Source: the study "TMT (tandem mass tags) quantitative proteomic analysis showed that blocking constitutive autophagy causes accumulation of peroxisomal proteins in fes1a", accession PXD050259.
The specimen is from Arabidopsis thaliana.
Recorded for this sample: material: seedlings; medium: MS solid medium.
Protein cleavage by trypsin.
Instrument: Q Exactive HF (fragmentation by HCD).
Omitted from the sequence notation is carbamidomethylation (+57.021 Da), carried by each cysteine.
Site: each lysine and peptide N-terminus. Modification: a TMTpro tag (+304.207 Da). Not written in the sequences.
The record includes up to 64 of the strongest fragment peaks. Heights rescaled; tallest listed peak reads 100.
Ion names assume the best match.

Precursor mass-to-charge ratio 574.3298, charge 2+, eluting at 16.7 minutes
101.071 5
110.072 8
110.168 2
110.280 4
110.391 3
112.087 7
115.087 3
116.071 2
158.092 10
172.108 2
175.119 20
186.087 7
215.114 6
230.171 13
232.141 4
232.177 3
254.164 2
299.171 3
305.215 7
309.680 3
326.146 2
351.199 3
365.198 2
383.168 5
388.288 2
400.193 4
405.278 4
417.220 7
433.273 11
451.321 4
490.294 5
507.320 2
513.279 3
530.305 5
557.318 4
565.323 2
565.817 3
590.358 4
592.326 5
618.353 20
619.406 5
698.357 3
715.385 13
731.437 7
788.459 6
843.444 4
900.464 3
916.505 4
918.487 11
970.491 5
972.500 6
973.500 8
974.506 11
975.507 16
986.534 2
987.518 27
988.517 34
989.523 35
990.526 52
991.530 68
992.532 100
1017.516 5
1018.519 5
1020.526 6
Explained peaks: {"175.12": "y1 +R", "232.14": "y2 +G", "417.22": "y4 +GQ", "530.31": "y5 +L", "715.39": "y7 +GQ", "433.27": "b1 +Q", "490.29": "b2 +G", "618.35": "b3 +Q", "731.44": "b4 +L", "788.46": "b5 +G", "158.09": "y1-NH3", "215.11": "y2-NH3", "400.19": "y4-NH3", "513.28": "y5-NH3", "698.36": "y7-NH3", "405.28": "a1", "590.36": "a3", "565.32": "p-H2O++", "565.82": "p-NH3++", "299.17": "int GQL", "101.07": "imm(Q)", "112.09": "imm(R-NH3)", "305.22": "intact tag"}
Best match: QGQLGQGR
Posterior probability: 99%
Modifications: only the fixed ones
Elemental formula: C41[13C]7H83N15[15N]2O15
Calculated monoisotopic mass: 1146.6430 Da
Cleavages seen: 7 of 7
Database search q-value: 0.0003
Protein: Mitochondrial import inner membrane translocase subunit TIM50 (TIM50, Q8VYE2)
Location: 365-372
Organism: Arabidopsis thaliana
Stretches of unproven order: none